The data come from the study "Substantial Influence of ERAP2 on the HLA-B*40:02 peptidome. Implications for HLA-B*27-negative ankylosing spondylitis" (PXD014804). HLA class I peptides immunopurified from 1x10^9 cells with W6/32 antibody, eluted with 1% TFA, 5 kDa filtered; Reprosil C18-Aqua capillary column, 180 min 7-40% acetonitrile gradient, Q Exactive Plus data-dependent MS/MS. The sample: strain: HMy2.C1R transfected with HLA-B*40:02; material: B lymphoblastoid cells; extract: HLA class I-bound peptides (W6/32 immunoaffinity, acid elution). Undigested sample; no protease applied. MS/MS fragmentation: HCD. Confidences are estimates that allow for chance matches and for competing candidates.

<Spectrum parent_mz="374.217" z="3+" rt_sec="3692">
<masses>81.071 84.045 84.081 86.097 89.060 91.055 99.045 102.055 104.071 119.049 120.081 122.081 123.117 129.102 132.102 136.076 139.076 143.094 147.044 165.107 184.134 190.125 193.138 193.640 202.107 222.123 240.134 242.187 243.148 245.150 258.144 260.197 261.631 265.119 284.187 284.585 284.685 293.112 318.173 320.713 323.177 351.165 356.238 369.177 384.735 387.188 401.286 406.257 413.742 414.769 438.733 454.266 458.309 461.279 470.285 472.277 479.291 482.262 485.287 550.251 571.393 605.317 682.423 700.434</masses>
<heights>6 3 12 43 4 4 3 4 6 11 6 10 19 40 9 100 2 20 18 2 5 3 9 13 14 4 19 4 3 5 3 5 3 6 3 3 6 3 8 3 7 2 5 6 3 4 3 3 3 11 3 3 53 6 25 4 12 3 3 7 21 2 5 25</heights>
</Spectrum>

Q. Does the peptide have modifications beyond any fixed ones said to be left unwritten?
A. Nope.

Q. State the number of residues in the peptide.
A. The peptide is 9 residues long.

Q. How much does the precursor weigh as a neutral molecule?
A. Neutral mass: 1119.629 Da; formula: (m/z − 1.00728) × 3.

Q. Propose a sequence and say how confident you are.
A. YEKELGRLL - 0.99

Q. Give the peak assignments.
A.
84.045 imm E-H2O
84.081 imm K-NH3
86.097 imm L/I
102.055 imm E
132.102 y1
136.076 imm Y
240.134 EK-H2O internal
258.144 EK internal
265.119 a2
293.112 b2
369.177 EKE-H2O internal
387.188 EKE internal
401.286 y3
406.257 y7-NH3++
414.769 y7++
438.733 b7++
458.309 y4
470.285 y8-H2O++
479.291 y8++
550.251 b4
571.393 y5
682.423 y6-H2O
700.434 y6

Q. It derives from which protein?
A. Interferon-induced protein with tetratricopeptide repeats 3 (IFIT3, O14879), residues 438 to 446.

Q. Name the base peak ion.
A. The ion observed at m/z 136.076 is imm Y. It represents the immonium ion of tyrosine.